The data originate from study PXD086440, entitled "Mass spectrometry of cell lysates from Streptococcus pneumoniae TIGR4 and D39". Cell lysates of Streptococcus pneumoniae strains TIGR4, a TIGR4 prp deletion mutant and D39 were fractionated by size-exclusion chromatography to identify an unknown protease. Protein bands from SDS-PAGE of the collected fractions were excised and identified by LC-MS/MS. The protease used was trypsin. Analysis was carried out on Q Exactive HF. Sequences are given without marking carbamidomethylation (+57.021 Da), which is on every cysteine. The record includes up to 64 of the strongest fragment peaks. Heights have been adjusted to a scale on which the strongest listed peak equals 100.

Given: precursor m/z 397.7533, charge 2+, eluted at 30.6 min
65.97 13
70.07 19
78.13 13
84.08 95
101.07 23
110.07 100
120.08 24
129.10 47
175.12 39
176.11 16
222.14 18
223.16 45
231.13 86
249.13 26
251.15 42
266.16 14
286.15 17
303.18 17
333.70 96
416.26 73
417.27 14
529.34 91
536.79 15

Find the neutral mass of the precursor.
Neutral mass = 2 × (m/z − 1.00728) = 793.492 Da.

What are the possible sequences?
KHILGAR
Confidence: near certain

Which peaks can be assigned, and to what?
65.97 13 n/a
70.07 19 n/a
78.13 13 n/a
84.08 95 immonium K-NH3
101.07 23 n/a
110.07 100 immonium H
120.08 24 n/a
129.10 47 n/a
175.12 39 y(1)
176.11 16 n/a
222.14 18 n/a
223.16 45 int. HI-CO
231.13 86 n/a
249.13 26 b(2)-NH3
251.15 42 int. HI
266.16 14 b(2)
286.15 17 y(3)-NH3
303.18 17 y(3)
333.70 96 y(6)²⁺
416.26 73 y(4)
417.27 14 n/a
529.34 91 y(5)
536.79 15 n/a

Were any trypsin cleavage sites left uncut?
n = 1; after K1.

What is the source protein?
Rhodanese-like domain (SPD_0590, A0A0H2ZLF6, Streptococcus pneumoniae), residues 57 to 63.

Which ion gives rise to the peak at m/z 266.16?
m/z 266.16 is b(2): the first 2 residues (KH), charge 1+.